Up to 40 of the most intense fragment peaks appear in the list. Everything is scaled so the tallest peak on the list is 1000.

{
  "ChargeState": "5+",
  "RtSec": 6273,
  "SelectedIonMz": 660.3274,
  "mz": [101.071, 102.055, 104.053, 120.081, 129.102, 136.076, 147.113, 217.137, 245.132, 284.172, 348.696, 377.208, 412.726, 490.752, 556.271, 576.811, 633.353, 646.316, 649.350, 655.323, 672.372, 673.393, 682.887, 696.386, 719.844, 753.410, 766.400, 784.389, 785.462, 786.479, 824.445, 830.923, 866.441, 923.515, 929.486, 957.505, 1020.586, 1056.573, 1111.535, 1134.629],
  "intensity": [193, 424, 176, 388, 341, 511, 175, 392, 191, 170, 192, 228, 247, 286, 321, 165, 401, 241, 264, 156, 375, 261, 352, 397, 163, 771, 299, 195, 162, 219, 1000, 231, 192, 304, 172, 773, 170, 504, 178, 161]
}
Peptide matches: {"GNKPDFHLAMPTEQAESFYNSFLEQLRK": "probable, 90%"}
Modifications: none
Molecular formula: C148H221N39O45S
Explained intensity: 43%
Cleavages seen: 13 of 27
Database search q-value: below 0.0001
Protein's organism: Mus musculus
Measured neutral mass: 3296.601 Da
Peaks accounted for: 147.113 y1 +K; 673.393 y5; 786.479 y6 +L; 1020.586 y8 +SF; 1134.629 y9 +N; 649.350 y10^2 +Y; 766.400 y12^2 +SF; 830.923 y13^2 +E; 866.441 y14^2 +A; 490.752 b9^2; 1111.535 b10 +M; 556.271 b10^2; 655.323 b12^2 +PT; 719.844 b13^2 +E; 129.102 y1-H2O; 646.316 b12-H2O^2; 101.071 imm. Q; 102.055 imm. E; 104.053 imm. M; 120.081 imm. F; 136.076 imm. Y
Probably co-isolated: IPNIYAIGDVVAGPMLAHK, 3+, precursor 660.37. Ions: 284.172 y2; 672.372 b6; 696.386 y6; 753.410 y7; 785.462 b7; 824.445 y8; 923.515 y9; 957.505 b9; 1056.573 b10

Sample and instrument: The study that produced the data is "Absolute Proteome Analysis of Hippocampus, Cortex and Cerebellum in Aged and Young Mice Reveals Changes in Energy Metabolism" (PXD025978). The origin of the sample is Mus musculus. Conditions of this sample: strain: C57BL/10J; extract: SDS lysate, MED FASP LysC and trypsin digest. Enzymatic digestion was performed using trypsin. Fragment spectra were generated by HCD and measured on Q Exactive HF.